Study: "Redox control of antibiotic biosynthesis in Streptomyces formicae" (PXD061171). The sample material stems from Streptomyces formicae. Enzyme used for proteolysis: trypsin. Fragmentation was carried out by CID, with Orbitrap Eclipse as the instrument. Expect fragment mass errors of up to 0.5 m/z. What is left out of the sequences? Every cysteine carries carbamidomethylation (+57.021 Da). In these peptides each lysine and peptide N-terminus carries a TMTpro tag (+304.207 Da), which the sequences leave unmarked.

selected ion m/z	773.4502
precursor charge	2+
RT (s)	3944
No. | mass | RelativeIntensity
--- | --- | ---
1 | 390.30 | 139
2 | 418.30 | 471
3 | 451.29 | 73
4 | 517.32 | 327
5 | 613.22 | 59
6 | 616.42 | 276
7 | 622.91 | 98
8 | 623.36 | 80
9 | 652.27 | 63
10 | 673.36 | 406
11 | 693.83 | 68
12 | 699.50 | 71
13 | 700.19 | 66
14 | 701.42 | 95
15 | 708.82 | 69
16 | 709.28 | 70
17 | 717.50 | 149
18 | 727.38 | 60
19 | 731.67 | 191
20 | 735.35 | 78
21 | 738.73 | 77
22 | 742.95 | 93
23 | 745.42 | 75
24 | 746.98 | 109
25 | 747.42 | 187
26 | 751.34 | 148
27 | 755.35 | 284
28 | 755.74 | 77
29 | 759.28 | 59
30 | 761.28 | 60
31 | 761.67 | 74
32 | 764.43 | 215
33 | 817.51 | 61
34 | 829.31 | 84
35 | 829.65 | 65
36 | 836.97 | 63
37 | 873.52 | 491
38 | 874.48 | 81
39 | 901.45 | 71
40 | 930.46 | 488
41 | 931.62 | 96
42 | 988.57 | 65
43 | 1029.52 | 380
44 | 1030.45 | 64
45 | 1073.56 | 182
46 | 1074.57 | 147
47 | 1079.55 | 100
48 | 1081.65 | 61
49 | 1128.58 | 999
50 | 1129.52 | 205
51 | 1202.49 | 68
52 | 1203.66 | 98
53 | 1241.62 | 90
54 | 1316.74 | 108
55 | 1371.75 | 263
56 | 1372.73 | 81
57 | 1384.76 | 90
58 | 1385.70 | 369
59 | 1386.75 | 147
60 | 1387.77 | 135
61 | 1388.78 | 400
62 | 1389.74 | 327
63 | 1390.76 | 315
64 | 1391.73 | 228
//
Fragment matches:
| m/z | ion |
|---|---|
| 673.36 | y7 |
| 829.31 | y9 +GV |
| 930.46 | y10 +T |
| 1029.52 | y11 +V |
| 1128.58 | y12 +V |
| 418.30 | b1 +I |
| 517.32 | b2 +V |
| 616.42 | b3 +V |
| 717.50 | b4 +T |
| 873.52 | b6 +GV |
| 1371.75 | b12 |
| 755.35 | y8-NH3 |
| 699.50 | b4-H2O |
| 1081.65 | b9-NH3 |
| 390.30 | a1 |
| 764.43 | parent-H2O(2+) |
| 874.48 | b6 isotope |
| 931.62 | y10 isotope |
| 1030.45 | y11 isotope |
| 1129.52 | y12 isotope |
| 1372.73 | b12 isotope |
Best hit: IVVTGVPGATGDR - confident, 99%
Modified residues: only the fixed ones | Molecular formula: C61[13C]7H117N17[15N]2O21 | Theoretical neutral mass: 1544.8847 Da | Precursor error: +0.7 ppm | Backbone bonds with an ion: 6 of 12 | Organism: Streptomyces formicae | Precursor neutral mass: 1544.886 Da | Residues whose order the peaks leave open: G5-V6, P7-D12